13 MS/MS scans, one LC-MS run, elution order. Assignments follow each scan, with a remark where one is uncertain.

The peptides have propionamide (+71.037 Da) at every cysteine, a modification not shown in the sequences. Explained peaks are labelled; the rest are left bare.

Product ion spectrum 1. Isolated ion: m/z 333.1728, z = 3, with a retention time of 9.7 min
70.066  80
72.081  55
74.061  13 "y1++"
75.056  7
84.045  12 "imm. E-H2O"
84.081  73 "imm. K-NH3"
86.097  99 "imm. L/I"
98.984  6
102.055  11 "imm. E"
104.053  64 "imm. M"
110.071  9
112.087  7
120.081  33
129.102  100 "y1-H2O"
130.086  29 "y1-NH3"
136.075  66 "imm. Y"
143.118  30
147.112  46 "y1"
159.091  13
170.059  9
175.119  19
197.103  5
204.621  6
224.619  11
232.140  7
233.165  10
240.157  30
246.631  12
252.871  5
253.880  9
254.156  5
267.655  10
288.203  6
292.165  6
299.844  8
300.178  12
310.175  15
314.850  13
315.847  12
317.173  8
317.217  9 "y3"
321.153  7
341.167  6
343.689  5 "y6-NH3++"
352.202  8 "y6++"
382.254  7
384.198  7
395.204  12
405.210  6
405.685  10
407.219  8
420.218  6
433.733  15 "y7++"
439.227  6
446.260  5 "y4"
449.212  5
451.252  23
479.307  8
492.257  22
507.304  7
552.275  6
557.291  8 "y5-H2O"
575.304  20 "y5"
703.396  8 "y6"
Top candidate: MYKEEGLK [99%]
PTMs: none; Precursor mass error: +1.6 ppm; Share of listed intensity explained: 49%; From protein: Solute carrier family 25 member 3 (SLC25A3, Q00325); Residues whose order the peaks leave open: G6-L7

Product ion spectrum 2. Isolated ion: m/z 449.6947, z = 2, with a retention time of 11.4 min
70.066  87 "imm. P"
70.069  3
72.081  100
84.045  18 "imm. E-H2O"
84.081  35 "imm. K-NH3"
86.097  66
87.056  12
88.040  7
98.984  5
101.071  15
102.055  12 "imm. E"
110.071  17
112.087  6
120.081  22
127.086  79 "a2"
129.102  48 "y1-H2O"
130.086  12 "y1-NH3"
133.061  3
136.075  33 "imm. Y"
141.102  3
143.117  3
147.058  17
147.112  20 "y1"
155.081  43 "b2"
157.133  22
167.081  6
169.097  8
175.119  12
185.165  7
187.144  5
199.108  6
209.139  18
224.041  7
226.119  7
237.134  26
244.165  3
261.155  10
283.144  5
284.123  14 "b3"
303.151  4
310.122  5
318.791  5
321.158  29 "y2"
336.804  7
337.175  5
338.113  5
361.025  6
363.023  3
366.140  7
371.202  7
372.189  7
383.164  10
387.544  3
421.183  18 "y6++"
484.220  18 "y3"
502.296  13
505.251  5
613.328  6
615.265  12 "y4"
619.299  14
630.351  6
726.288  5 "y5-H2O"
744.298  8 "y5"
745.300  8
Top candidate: GPEMYCK [99%]
PTMs: only the fixed ones; Precursor mass error: +2.7 ppm; Share of listed intensity explained: 47%; From protein: Laminin subunit alpha-2 (LAMA2, P24043); Residues whose order the peaks leave open: none

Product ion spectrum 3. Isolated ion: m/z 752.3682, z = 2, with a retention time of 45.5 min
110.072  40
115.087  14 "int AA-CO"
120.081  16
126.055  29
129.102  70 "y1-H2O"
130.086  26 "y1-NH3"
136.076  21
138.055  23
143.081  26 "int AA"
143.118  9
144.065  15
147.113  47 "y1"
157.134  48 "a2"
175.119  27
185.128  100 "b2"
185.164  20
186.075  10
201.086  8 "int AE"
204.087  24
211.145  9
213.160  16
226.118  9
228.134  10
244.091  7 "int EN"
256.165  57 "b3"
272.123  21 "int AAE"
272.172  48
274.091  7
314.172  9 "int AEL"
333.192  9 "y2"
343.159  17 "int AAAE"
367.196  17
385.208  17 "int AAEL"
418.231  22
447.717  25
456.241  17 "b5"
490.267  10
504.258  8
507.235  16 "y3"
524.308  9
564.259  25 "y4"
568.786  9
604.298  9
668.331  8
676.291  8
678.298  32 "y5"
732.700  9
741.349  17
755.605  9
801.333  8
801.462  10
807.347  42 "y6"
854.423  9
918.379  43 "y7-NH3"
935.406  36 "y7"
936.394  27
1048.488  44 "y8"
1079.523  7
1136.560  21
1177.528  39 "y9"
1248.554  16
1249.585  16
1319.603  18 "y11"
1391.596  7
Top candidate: LAAAELQENGCWK [99%]
PTMs: only the fixed ones; Precursor mass error: +2.0 ppm; Share of listed intensity explained: 56%; From protein: Glucose 1,6-bisphosphate synthase (PGM2L1, Q6PCE3); Residues whose order the peaks leave open: L1-A2

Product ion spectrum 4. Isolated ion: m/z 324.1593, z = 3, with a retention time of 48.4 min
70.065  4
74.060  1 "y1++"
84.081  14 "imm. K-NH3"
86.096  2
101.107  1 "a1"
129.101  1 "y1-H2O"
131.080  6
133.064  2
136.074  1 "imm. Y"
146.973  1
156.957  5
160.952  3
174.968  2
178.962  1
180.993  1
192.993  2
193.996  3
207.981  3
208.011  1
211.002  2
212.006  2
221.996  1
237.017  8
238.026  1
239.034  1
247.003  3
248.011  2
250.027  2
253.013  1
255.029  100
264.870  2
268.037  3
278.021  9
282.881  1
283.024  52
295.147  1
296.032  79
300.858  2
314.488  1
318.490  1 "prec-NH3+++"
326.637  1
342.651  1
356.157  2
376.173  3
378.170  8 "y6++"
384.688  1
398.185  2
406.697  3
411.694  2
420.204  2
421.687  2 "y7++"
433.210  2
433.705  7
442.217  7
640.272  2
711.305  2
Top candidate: KSGYQMEK [85%] or anything else [15%]
PTMs: none; Precursor mass error: -3.0 ppm; Share of listed intensity explained: 8%; From protein: CCA tRNA nucleotidyltransferase 1, mitochondrial (TRNT1, Q96Q11); Residues whose order the peaks leave open: G3-E7

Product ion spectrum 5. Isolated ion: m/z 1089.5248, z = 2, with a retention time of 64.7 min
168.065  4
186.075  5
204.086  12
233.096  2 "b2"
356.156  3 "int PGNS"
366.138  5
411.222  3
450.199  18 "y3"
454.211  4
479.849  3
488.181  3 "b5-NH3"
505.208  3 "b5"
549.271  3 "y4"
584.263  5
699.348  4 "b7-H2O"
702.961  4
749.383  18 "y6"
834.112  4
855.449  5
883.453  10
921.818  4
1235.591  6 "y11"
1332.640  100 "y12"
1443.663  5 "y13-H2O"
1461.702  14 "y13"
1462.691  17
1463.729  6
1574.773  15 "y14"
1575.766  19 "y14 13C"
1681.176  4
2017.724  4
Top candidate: MTANSVLEPGNSEVSLVCEK [90%]
PTMs: only the fixed ones; Precursor mass error: +0.3 ppm; Share of listed intensity explained: 69%; From protein: RNA-binding protein RO60 (RO60, P10155); Residues whose order the peaks leave open: M1-T2, A3-S5, G10-V14, S15-L16, C18-K20

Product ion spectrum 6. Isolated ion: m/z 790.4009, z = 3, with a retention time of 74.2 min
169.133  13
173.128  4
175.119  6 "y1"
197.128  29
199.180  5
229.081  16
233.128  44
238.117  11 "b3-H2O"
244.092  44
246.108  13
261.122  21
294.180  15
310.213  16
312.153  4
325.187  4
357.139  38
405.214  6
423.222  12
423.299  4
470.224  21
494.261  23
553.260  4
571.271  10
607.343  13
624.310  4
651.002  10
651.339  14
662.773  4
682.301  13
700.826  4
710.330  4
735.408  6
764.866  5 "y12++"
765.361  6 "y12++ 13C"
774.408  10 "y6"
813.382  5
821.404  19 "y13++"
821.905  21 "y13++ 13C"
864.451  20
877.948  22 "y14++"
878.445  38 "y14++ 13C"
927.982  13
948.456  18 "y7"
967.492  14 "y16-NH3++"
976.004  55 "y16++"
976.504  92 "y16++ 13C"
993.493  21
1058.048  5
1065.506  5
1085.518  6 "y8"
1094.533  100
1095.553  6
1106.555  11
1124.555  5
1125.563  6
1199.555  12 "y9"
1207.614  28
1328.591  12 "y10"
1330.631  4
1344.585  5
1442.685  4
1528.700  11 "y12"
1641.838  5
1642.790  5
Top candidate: ASPYPVILSLENHCTLEQQR [99%]
PTMs: only the fixed ones; Precursor mass error: -1.5 ppm; Share of listed intensity explained: 35%; From protein: 1-phosphatidylinositol 4,5-bisphosphate phosphodiesterase delta-1 (PLCD1, P51178); Residues whose order the peaks leave open: A1-Y4, P5-V6, S9-L10, T15-Q19

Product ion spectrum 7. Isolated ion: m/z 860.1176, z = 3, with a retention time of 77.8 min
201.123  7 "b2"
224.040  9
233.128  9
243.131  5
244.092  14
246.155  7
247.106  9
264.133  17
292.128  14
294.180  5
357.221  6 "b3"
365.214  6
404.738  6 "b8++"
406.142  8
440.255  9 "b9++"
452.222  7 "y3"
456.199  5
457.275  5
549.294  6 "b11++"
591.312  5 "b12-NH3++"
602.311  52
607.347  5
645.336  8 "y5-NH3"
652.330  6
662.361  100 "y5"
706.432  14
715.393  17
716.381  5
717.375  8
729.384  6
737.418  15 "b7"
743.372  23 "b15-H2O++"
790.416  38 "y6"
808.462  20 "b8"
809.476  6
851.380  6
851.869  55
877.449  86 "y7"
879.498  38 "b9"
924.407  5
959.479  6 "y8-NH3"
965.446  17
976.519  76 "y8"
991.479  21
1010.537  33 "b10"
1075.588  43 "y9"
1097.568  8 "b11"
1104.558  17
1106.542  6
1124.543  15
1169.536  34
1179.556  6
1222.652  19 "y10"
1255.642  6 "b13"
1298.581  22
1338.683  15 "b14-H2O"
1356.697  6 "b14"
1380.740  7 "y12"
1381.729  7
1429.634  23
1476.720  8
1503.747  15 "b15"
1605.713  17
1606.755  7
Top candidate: SLRPSPVAAMSTGTFVVSQPLNYR [99%]
PTMs: none; Precursor mass error: -2.5 ppm; Share of listed intensity explained: 55%; From protein: Isoform 3 of 4-trimethylaminobutyraldehyde dehydrogenase (ALDH9A1, P49189-3); Residues whose order the peaks leave open: S1-L2, P4-V7, P20-L21, N22-R24

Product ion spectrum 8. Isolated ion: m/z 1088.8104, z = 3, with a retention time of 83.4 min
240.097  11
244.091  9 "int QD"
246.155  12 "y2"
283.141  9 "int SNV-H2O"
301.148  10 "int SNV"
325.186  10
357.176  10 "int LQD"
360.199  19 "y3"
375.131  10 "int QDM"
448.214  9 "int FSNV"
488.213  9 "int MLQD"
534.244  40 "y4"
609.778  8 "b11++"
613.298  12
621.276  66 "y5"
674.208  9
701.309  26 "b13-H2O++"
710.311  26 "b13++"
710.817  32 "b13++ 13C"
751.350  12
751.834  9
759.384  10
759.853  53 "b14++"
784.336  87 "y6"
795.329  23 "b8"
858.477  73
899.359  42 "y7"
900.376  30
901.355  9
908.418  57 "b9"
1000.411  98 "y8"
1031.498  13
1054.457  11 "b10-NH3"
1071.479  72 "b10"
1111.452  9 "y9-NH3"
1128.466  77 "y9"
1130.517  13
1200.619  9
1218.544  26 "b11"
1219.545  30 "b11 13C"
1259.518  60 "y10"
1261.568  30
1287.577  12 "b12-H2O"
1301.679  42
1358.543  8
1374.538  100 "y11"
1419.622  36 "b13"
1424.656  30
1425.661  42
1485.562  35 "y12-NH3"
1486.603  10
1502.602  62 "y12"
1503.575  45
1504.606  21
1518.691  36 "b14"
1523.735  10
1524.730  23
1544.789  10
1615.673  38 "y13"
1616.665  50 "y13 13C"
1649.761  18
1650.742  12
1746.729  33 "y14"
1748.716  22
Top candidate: VSQGHNGDLYFSNVMLQDMQTDYSCNAR [99%]
PTMs: only the fixed ones; Precursor mass error: +0.7 ppm; Share of listed intensity explained: 71%; From protein: Neurofascin (NFASC, O94856); Residues whose order the peaks leave open: V1-D8, S12-N13, A27-R28

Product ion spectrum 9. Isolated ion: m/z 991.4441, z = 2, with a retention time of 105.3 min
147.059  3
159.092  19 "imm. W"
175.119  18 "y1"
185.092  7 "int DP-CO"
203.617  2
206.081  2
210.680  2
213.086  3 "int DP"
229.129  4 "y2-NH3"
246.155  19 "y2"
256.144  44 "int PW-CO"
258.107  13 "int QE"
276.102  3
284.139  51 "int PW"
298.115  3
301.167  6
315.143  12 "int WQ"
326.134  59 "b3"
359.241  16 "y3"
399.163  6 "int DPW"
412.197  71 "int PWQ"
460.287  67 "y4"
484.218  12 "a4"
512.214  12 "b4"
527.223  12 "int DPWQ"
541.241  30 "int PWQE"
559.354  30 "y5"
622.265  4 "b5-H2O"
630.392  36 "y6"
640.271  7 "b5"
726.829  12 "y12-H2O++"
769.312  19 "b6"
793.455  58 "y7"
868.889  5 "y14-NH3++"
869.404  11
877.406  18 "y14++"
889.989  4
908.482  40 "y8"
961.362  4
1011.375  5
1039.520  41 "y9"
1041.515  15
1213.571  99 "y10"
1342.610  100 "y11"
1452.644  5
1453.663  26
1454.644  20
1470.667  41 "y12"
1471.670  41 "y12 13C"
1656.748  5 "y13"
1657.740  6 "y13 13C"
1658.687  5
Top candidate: [Acetyl]-ADPWQECMDYAVTLAR [99%]
PTMs: acetylation on the N-terminus; Precursor mass error: +1.3 ppm; Share of listed intensity explained: 90%; From protein: Inositol monophosphatase 1 (IMPA1, P29218); Residues whose order the peaks leave open: A1-D2

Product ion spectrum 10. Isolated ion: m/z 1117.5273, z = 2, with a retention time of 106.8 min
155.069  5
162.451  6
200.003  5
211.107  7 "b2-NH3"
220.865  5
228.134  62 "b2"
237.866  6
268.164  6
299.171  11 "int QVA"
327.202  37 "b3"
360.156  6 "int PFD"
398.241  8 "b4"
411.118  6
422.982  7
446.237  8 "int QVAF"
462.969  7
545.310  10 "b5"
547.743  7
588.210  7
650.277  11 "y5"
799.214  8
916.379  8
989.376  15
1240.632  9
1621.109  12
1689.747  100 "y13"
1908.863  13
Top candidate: VQVAFPFDEYFQIECEAK [90%]
PTMs: only the fixed ones; Precursor mass error: -0.0 ppm; Share of listed intensity explained: 66%; From protein: Neural cell adhesion molecule L1-like protein (CHL1, O00533); Residues whose order the peaks leave open: V1-Q2, P6-I13, E14-K18

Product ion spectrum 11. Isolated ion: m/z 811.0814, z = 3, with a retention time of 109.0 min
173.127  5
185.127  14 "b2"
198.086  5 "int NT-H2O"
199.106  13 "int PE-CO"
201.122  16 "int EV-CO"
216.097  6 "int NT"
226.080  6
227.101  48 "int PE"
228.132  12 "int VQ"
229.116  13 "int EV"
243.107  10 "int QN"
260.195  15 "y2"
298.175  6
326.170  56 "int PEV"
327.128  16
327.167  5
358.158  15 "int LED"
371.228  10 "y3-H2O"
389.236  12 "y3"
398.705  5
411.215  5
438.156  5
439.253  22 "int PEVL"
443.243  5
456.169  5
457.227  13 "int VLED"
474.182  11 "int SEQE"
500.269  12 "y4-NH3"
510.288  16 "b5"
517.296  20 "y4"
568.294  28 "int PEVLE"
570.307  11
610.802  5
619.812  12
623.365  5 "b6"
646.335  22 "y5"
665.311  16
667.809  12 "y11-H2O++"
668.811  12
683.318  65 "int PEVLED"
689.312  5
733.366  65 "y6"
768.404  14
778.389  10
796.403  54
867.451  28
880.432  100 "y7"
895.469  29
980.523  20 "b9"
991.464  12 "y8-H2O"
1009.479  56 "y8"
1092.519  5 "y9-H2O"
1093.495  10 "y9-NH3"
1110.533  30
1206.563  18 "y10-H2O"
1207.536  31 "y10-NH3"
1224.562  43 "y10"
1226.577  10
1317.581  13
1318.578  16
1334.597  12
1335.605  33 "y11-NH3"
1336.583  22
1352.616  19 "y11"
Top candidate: LAPEVLEDLVQNTEFSEQELK [99%]
PTMs: none; Precursor mass error: +2.4 ppm; Share of listed intensity explained: 71%; From protein: Hippocalcin-like protein 4 (HPCAL4, Q9UM19); Residues whose order the peaks leave open: L1-A2, P3-V5, E7-L9, N12-T13, L20-K21

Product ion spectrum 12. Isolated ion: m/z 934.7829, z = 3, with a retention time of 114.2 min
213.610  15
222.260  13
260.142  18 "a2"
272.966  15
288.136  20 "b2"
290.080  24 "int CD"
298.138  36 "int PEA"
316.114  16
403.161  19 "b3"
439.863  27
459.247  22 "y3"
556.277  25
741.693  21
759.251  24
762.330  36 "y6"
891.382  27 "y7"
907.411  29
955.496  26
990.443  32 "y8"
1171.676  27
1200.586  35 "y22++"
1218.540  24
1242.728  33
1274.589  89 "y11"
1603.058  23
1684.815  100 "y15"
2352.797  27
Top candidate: ICDPGLTAFEPEALGNLVEGMDFHR [90%]
PTMs: only the fixed ones; Precursor mass error: +4.1 ppm; Share of listed intensity explained: 57%; From protein: Calcium/calmodulin-dependent protein kinase type II subunit delta (CAMK2D, Q13557); Residues whose order the peaks leave open: I1-C2, P4-E10, P11-L14, G15-L17, G20-D22, F23-R25

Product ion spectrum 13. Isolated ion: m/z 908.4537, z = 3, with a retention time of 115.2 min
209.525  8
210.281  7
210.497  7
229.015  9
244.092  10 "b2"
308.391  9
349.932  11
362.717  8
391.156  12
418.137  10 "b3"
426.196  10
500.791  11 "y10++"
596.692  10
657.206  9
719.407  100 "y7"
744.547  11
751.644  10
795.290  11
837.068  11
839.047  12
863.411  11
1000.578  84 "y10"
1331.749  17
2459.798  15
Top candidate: NECLEAGTLFQDPSFPAIPSALGFK [60%] or anything else [40%]

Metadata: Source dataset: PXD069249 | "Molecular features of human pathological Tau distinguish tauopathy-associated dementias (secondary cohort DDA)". The analysed material came from Homo sapiens. Experimental condition: material: brain tissue, Brodmann area 39; extract: sarkosyl-insoluble fraction; clinical group: Pick's disease. Proteins were subjected to digestion with trypsin. For these measurements the instrument was Q Exactive HF and fragmentation was done by HCD.